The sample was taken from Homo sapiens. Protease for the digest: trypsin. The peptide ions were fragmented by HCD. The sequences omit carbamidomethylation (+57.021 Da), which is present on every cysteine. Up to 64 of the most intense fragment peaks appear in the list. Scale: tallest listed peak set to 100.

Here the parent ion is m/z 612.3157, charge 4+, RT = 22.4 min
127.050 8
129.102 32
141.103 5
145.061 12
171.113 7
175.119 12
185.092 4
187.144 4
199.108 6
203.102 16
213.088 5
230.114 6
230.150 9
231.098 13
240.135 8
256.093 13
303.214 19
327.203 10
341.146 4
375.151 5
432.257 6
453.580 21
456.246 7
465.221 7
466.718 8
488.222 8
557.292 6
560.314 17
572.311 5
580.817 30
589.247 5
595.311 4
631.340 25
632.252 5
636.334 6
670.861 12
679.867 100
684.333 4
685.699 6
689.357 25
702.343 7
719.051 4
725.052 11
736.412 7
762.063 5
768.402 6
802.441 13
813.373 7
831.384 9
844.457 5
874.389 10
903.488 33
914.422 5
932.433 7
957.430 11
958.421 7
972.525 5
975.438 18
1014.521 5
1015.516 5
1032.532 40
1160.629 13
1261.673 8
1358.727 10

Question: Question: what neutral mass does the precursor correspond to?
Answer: 2445.234 Da [(m/z − 1.00728) × 4].

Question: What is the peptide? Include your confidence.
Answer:
1. (+43.01)-TETQEKNTLPTKETIEQEKR [99%]

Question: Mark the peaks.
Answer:
* 145.061 = b(1)
* 171.113 = PT-CO internal
* 175.119 = y(1)
* 199.108 = PT internal
* 203.102 = ET-CO internal
* 213.088 = ET-H2O internal
* 230.114 = TQ internal
* 230.150 = TK internal
* 231.098 = ET internal
* 256.093 = b(2)-H2O
* 303.214 = y(2)
* 327.203 = PTK internal
* 375.151 = b(3)
* 432.257 = y(3)
* 453.580 = y(11)³⁺
* 456.246 = PTKE internal
* 488.222 = b(8)²⁺
* 557.292 = PTKET internal
* 560.314 = y(4)
* 580.817 = y(9)²⁺
* 631.340 = y(10)²⁺
* 632.252 = b(5)
* 670.861 = y(11)-H2O²⁺
* 679.867 = y(11)²⁺
* 689.357 = y(5)
* 725.052 = y(18)³⁺
* 736.412 = y(12)²⁺
* 802.441 = y(6)
* 874.389 = b(7)
* 903.488 = y(7)
* 957.430 = b(8)-H2O
* 972.525 = y(16)²⁺
* 975.438 = b(8)
* 1014.521 = y(8)-H2O
* 1015.516 = y(8)-H2O+i
* 1032.532 = y(8)
* 1160.629 = y(9)
* 1261.673 = y(10)
* 1358.727 = y(11)